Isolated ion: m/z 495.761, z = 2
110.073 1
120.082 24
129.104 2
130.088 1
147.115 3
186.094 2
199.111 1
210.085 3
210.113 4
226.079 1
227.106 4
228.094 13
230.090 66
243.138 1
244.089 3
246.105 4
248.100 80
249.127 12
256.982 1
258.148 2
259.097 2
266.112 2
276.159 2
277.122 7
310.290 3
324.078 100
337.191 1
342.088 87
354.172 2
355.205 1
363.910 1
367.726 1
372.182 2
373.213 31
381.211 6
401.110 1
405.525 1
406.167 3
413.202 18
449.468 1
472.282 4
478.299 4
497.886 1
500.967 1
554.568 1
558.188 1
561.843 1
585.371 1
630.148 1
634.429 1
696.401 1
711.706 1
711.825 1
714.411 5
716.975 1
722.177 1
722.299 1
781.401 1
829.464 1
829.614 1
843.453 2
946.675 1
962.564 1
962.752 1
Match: FEELVPEK
ID confidence: almost certain
Modifications: none
Monoisotopic mass: 989.5070 Da
Explained intensity: 19%
Cleavages seen: 7 of 7
Peak assignments: immonium F at 120.082 | y1-H2O at 129.104 | y1-NH3 at 130.088 | y1 at 147.115 | a2 at 249.127 | y2-H2O at 258.148 | y2 at 276.159 | b2 at 277.122 | y3-H2O at 355.205 | y3 at 373.213 | b3 at 406.167 | y4 at 472.282 | y5 at 585.371 | y6-H2O at 696.401 | y6 at 714.411 | y7 at 843.453

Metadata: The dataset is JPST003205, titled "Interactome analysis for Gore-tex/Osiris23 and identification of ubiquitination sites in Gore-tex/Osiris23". Species: Drosophila melanogaster. Protease used: trypsin.